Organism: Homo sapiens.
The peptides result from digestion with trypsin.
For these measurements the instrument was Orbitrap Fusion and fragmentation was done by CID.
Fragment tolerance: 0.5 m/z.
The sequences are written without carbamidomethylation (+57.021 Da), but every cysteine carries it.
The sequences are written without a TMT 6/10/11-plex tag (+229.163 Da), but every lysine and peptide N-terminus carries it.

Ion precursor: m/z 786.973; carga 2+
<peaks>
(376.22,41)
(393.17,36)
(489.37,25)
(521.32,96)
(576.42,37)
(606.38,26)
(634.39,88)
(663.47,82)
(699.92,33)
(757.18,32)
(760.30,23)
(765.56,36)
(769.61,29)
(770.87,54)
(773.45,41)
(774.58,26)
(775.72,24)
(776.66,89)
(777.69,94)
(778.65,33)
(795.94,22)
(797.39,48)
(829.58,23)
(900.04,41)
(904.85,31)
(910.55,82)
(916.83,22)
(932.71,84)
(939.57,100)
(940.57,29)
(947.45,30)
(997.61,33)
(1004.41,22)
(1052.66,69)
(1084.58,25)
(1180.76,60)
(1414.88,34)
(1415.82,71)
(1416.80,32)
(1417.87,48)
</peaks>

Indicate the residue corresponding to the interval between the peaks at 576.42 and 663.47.
The interval measures 87.05 and matches serine (S), residue mass 87.03.

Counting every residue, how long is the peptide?
9 residues.

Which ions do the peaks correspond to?
y1 = 376.22 | y2 = 489.37 | y3 = 576.42 | y4 = 663.47 | y5 = 776.66 | y6 = 939.57 | y7 = 1052.66 | y8 = 1180.76 | b1 = 393.17 | b2 = 521.32 | b3 = 634.39 | b4 = 797.39 | b5 = 910.55 | b6 = 997.61 | b7 = 1084.58 | a3 = 606.38 | p-H2O++ = 777.69 | y6 isotope = 940.57

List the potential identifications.
YQLYLSSLK
Conf.: 99%

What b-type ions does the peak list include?
b1, b2, b3, b4, b5, b6 and b7.